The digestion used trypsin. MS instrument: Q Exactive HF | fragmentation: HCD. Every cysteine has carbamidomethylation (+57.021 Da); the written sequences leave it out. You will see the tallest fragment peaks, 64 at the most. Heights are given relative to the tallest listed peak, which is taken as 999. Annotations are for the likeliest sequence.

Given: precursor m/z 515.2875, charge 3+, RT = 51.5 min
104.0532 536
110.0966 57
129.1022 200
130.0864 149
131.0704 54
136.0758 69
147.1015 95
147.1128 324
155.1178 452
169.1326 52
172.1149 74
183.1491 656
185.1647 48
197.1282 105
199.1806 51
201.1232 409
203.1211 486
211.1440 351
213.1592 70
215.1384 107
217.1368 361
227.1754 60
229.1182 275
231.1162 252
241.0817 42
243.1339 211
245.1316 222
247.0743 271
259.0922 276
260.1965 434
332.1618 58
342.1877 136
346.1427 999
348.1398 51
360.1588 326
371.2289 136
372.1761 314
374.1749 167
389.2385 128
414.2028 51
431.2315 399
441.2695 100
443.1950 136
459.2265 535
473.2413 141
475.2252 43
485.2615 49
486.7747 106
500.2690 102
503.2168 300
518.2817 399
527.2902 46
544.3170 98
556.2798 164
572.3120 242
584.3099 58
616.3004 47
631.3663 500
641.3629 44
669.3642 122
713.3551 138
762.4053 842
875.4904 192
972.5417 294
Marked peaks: 147.1128 [y1 +K], 260.1965 [y2 +I], 389.2385 [y3 +E], 518.2817 [y4 +E], 631.3663 [y5 +I], 762.4053 [y6 +M], 875.4904 [y7 +I], 972.5417 [y8 +P], 486.7747 [y8(2+)], 231.1162 [b2 +VM], 346.1427 [b3 +D], 459.2265 [b4 +I], 572.3120 [b5 +I], 669.3642 [b6 +P], 129.1022 [y1-H2O], 130.0864 [y1-NH3], 371.2289 [y3-H2O], 500.2690 [y4-H2O], 203.1211 [a2], 431.2315 [a4], 544.3170 [a5], 183.1491 [int(IP-CO)], 199.1806 [int(II-CO)], 201.1232 [int(DI-CO)], 211.1440 [int(IP)], 215.1384 [int(IE-CO)], 217.1368 [int(IM-CO)], 227.1754 [int(II)], 229.1182 [int(DI)], 241.0817 [int(EE-H2O)], 243.1339 [int(IE)], 245.1316 [int(IM)], 247.0743 [int(MD)], 259.0922 [int(EE)], 360.1588 [int(MDI)], 372.1761 [int(IEE)], 374.1749 [int(MIE)], 473.2413 [int(MDII)], 485.2615 [int(IEEI)], 503.2168 [int(MIEE)], 584.3099 [int(PIMIE)], 713.3551 [int(PIMIEE)], 104.0532 [imm M]
Match: VMDIIPIMIEEIK (confidence 0.99)
Modifications: none; Molecular formula: C70H122N14O20S2; Monoisotopic mass: 1542.8401 Da; Precursor error: +0.4 ppm; Backbone bonds with an ion: 11 of 12; Measured neutral mass: 1542.841 Da; Peptide ends: one end was not made by the enzyme; Order not shown by the fragments: V1-M2